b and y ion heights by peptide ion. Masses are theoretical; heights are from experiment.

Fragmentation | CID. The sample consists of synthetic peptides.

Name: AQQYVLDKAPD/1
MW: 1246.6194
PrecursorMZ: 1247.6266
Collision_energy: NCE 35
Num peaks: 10
430.2296 10 y4
491.2249 20 b4
545.2566 10 y5
590.2933 60 b5
658.3406 20 y6
703.3774 60 b6
818.4043 70 b7
946.4993 80 b8
1017.5364 999 b9
1114.5891 30 b10

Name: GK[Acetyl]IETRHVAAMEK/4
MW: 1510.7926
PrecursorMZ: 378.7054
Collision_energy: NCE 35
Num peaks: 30
147.1128 20 y1
171.1128 10 b3^2
228.1343 100 b2
239.6201 20 y4^2
243.1414 20 b6^3
276.1554 20 y2
288.8277 10 b7^3
321.8505 50 b8^3
324.6729 40 y6^2
341.2183 40 b3
345.5296 160 b9^3
348.1869 430 y9^3
364.2085 80 b6^2
369.2086 50 b10^3
391.2011 30 y10^3
407.1959 40 y3
412.8888 10 b11^3
428.8958 999 y11^3
432.7379 170 b7^2
470.2609 50 b4
471.2529 20 y8^2
478.2330 180 y4
482.2722 110 b8^2
485.5977 50 y12^3
517.7907 50 b9^2
521.7767 60 y9^2
549.2701 70 y5
553.3093 120 b10^2
586.2980 30 y10^2
618.8295 60 b11^2

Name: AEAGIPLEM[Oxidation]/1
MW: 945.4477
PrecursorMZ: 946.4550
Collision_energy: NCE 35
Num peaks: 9
295.0958 10 y2
442.2296 20 b5
505.2327 999 y4
539.2824 20 b6
618.3167 20 y5
652.3665 50 b7
675.3382 30 y6
746.3753 70 y7
781.4091 160 b8

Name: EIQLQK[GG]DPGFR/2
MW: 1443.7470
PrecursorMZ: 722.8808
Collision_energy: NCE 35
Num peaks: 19
322.1874 10 y2
371.1925 60 b3
476.2616 999 y4
481.2462 20 y7^2
484.2766 40 b4
485.2536 10 b7^2
537.7881 30 y8^2
591.2885 150 y5
601.8174 70 y9^2
612.3351 60 b5
635.8250 10 b10^2
658.3595 40 y10^2
833.4265 170 y6
854.4730 40 b6
961.4850 100 y7
969.5000 430 b7
1074.5691 80 y8
1202.6277 10 y9
1270.6426 10 b10

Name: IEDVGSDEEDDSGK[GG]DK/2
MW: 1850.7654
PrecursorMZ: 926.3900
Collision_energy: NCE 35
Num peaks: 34
358.1609 360 b3
457.2293 100 b4
504.2776 60 y3
514.2507 60 b5
561.2991 140 y4
568.7387 20 y9^2
601.2828 80 b6
626.2522 20 y10^2
648.3311 519 y5
669.7682 40 y11^2
698.2789 220 y12^2
716.3098 160 b7
747.8132 599 y13^2
763.3581 410 y6
795.8237 40 b14^2
805.3267 929 y14^2
845.3523 170 b8
853.3372 90 b15^2
869.8480 190 y15^2
878.3850 519 y7
974.3949 130 b9
1007.4276 370 y8
1089.4219 170 b10
1136.4702 350 y9
1204.4489 210 b11
1251.4972 420 y10
1291.4808 40 b12
1338.5292 430 y11
1348.5023 40 b13
1395.5507 999 y12
1494.6190 130 y13
1590.6401 120 b14
1609.6460 80 y14
1705.6671 90 b15

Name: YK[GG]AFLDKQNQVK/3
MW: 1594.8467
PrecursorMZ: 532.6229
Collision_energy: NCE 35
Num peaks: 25
244.6450 20 y4^2
246.1812 20 y2
308.6743 20 y5^2
372.7218 170 y6^2
374.2398 10 y3
406.2085 120 b2
426.7162 10 b6^2
430.2352 50 y7^2
477.2456 50 b3
486.7773 80 y8^2
488.2827 80 y4
490.7636 40 b7^2
554.7929 10 b8^2
560.3115 170 y9^2
595.8300 999 y10^2
611.8144 40 b9^2
616.3413 100 y5
624.3140 40 b4
675.8437 70 b10^2
716.8990 230 y11^2
725.3779 60 b11^2
737.3981 30 b5
744.4363 30 y6
852.4250 60 b6
859.4632 20 y7

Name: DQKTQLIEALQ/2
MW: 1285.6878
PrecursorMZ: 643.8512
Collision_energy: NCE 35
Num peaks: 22
244.0928 50 b2
260.1605 120 y2
331.1976 70 y3
372.1878 50 b3
460.2402 669 y4
473.2354 40 b4
478.7560 20 b8^2
514.2745 290 b9^2
522.3084 30 y9^2
570.8166 210 b10^2
573.3243 200 y5
586.3377 30 y10^2
601.2940 110 b5
686.4083 110 y6
714.3781 220 b6
814.4669 60 y7
827.4622 999 b7
915.5146 80 y8
956.5048 240 b8
1027.5419 220 b9
1043.6095 90 y9
1140.6259 589 b10

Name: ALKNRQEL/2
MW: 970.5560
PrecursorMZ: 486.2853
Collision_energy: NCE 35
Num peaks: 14
185.1284 50 b2
292.1874 10 b5^2
356.2166 70 b6^2
389.2031 30 y3
394.2247 999 y6^2
420.7379 569 b7^2
427.2664 40 b4
450.7667 300 y7^2
545.3042 50 y4
583.3674 50 b5
659.3471 539 y5
711.4260 70 b6
787.4421 270 y6
840.4686 20 b7

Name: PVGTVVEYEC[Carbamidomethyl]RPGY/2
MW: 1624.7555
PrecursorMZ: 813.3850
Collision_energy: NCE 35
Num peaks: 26
254.1499 50 b3
336.1554 160 y3
355.1976 80 b4
454.2660 160 b5
492.2565 160 y4
553.3344 170 b6
636.2899 30 y10^2
645.8110 130 b11^2
652.2872 360 y5
682.3770 150 b7
694.3373 20 b12^2
715.3245 20 y12^2
722.8481 90 b13^2
764.8586 20 y13^2
781.3298 330 y6
845.4404 90 b8
944.3931 659 y7
974.4829 110 b9
1073.4357 829 y8
1134.5135 60 b10
1172.5040 999 y9
1271.5725 270 y10
1290.6147 410 b11
1372.6201 60 y11
1429.6416 340 y12
1528.7101 20 y13

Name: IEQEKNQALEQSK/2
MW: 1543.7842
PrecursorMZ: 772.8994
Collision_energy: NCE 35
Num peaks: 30
234.1448 150 y2
243.1339 50 b2
362.2034 330 y3
371.1925 290 b3
371.6901 40 b6^2
435.7194 40 b7^2
459.2380 10 y8^2
471.2380 40 b8^2
491.2460 749 y4
500.2351 80 b4
527.7800 20 b9^2
587.8068 80 y10^2
592.3013 60 b10^2
604.3301 729 y5
628.3301 250 b5
656.3306 20 b11^2
675.3672 689 y6
699.8466 180 b12^2
716.3574 60 y12^2
742.3730 230 b6
803.4258 190 y7
870.4316 260 b7
917.4687 999 y8
941.4687 430 b8
1045.5636 20 y9
1054.5527 859 b9
1174.6062 659 y10
1183.5953 819 b10
1311.6539 420 b11
1398.6859 200 b12

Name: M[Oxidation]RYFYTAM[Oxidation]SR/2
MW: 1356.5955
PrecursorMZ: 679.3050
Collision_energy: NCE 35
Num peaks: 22
262.1510 95 y2
304.1438 285 b2
389.1731 48 b5^2
409.1864 48 y3
446.2051 48 y7^2
467.2071 238 b3
475.2155 143 b7^2
480.2235 285 y4
527.7368 48 y8^2
548.7332 190 b8^2
581.2712 809 y5
592.2492 190 b9^2
605.7873 571 y9^2
614.2755 809 b4
744.3345 428 y6
777.3389 285 b5
878.3865 285 b6
891.4029 619 y7
949.4236 476 b7
1054.4662 999 y8
1096.4591 238 b8
1183.4911 238 b9

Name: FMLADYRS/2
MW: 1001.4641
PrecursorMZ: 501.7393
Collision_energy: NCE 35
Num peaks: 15
262.1510 20 y2
279.1162 330 b2
362.6848 40 y6^2
392.2002 130 b3
425.2143 150 y3
428.2051 30 y7^2
449.2180 160 b7^2
463.2374 80 b4
540.2413 190 y4
578.2643 60 b5
611.2784 430 y5
724.3624 999 y6
741.3276 10 b6
855.4029 30 y7
897.4287 30 b7